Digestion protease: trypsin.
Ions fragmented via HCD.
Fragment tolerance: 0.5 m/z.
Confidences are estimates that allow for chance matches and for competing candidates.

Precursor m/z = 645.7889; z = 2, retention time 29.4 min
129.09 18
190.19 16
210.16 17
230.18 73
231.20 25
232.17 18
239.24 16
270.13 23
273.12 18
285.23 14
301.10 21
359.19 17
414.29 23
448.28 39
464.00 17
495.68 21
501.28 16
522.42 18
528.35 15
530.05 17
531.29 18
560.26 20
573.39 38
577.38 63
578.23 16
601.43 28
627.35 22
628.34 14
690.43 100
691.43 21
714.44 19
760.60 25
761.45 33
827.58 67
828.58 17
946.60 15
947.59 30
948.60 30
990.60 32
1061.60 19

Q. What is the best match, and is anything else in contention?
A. DGQYHLESEGR [confident]

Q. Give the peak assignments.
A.
273.12 a3
301.10 b3
414.29 y7 2+
448.28 y4
560.26 y5-NH3 or y9 2+
573.39 a5
577.38 y5
578.23 y5 M+1
601.43 b5
690.43 y6
691.43 y6 M+1
714.44 b6
827.58 y7
828.58 y7 M+1
990.60 y8